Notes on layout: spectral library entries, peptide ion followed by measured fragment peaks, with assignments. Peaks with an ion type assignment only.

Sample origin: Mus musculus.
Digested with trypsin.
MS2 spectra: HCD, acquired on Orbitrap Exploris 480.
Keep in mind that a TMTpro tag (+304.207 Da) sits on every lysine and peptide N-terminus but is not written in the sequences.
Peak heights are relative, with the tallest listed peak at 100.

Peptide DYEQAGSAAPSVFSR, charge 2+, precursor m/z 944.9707
175.118 74 y_1
262.150 54 y_2
266.149 33 int PSV-H2O
284.159 25 int PSV
305.213 24 tag ion
392.191 21 y_3-NH3
420.239 100 b_1
583.302 36 b_2
675.342 33 y_6-NH3
692.369 87 y_6
712.343 93 b_3
763.406 23 y_7
834.442 24 y_8
840.401 33 b_4
911.439 26 b_5
921.477 34 y_9
978.497 43 y_10
1049.533 42 y_11
1126.526 24 b_8
1127.528 30 b_8 M+1
1160.569 45 y_12-NH3
1177.587 34 y_12
1197.569 60 b_9
1306.634 35 y_13
1469.697 46 y_14
Match confidence: almost certain